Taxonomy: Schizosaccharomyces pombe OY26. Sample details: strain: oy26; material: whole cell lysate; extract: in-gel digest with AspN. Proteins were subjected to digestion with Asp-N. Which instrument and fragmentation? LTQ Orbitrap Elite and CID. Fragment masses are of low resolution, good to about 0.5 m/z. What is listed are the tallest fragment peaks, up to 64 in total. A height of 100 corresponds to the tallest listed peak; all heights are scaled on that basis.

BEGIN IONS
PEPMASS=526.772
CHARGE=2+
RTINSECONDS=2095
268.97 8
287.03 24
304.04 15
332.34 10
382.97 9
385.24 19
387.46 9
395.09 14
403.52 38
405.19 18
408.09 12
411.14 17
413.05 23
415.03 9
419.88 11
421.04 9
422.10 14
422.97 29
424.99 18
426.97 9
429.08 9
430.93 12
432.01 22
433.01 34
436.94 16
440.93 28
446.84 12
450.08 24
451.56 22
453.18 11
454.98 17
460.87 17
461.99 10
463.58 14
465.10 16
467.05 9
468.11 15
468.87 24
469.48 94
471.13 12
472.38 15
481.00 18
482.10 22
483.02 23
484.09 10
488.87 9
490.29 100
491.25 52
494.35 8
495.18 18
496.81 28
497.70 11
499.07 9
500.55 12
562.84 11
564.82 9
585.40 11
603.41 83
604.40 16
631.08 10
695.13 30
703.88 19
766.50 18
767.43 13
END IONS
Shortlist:
1. DGNYISAKGK [99%]
Modifications: none; Formula: C45H73N13O16; Monoisotopic mass: 1051.5298 Da; Cleavages seen: 6 of 9; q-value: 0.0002; Protein: Glutamate synthase [NADH] (glt1, Q9C102); Residues: 1889-1898; Organism: Schizosaccharomyces pombe; Precursor neutral mass: 1051.529 Da
Peak labels:
| m/z | ion |
|---|---|
| 332.34 | y3 |
| 403.52 | y4 |
| 490.29 | y5 |
| 603.41 | y6 |
| 766.50 | y7 |
| 469.48 | y9++ |
| 287.03 | b3 |
| 450.08 | b4 |
| 385.24 | y4-H2O |
| 433.01 | b4-NH3 |
| 604.40 | y6 iso1 |